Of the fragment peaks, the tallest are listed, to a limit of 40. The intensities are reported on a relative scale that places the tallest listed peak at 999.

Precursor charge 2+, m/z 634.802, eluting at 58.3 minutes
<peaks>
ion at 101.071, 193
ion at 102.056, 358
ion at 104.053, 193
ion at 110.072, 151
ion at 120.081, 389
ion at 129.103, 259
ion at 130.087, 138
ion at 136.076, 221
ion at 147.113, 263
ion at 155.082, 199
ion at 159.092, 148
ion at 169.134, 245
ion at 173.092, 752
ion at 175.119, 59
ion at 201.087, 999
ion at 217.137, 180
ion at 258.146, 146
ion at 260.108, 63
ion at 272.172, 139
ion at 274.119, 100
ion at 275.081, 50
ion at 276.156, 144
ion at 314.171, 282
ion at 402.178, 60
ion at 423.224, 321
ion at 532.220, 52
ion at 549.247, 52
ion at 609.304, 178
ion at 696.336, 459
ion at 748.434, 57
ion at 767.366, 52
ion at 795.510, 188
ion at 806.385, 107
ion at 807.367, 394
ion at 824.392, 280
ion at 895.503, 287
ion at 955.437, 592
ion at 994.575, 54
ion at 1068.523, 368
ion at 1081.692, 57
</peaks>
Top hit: AELMQSWFEK
Posterior probability: 99%
Mods: none | Chemical formula: C58H85N13O17S | Theoretical neutral mass: 1267.5907 Da | Matched intensity: 78% | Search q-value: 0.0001 | Neutral mass: 1267.589 Da | Stretches of unproven order: A1-E2
Identified fragments: 201.087 b2; 173.092 a2; 955.437 y7; 696.336 y5; 807.367 y6-NH3; 120.081 F immonium; 1068.523 y8; 102.056 E immonium; 423.224 y3; 314.171 b3; 824.392 y6; 147.113 y1; 129.103 y1-H2O; 104.053 M immonium; 101.071 Q immonium; 609.304 y4; 159.092 W immonium; 258.146 y2-H2O; 276.156 y2; 130.087 y1-NH3; 806.385 y6-H2O; 274.119 int. SW; 260.108 int. MQ; 402.178 int. QSW; 549.247 int. QSWF

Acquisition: The sample is from Schistosoma mansoni. enzyme=trypsin.